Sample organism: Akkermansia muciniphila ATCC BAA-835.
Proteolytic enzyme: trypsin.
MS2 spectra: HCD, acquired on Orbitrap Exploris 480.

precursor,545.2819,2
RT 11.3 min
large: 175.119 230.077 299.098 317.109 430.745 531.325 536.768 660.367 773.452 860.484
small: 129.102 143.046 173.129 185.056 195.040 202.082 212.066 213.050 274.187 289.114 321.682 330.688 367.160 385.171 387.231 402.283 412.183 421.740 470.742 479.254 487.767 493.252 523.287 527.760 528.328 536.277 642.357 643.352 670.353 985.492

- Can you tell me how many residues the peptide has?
  Number of residues: 9.

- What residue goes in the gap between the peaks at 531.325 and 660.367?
  They sit 129.042 apart, and that matches glutamate (E) (residue mass 129.043).

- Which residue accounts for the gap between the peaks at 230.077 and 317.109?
  Spacing 87.032 -> serine (S), residue mass 87.032.

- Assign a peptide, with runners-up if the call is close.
  DNSIEEKVR
Certainty: secure, 99%

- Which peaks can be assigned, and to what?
  175.119  y1
274.187  y2
402.283  y3
531.325  y4
660.367  y5
330.688  y5 2+
773.452  y6
387.231  y6 2+
860.484  y7
430.745  y7 2+
487.767  y8 2+
230.077  b2
317.109  b3
642.357  y5-H2O
321.682  y5-H2O 2+
421.740  y7-H2O 2+
479.254  y8-NH3 2+
212.066  b2-H2O
213.050  b2-NH3
299.098  b3-H2O
412.183  b4-H2O
202.082  a2
289.114  a3
536.277  p-H2O 2+
536.768  p-NH3 2+

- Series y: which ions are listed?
  y1, y2, y3, y4, y5, y6, y7 and y8.

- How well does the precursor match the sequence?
  The error is +2.8 ppm, given a calculated m/z of 545.2804.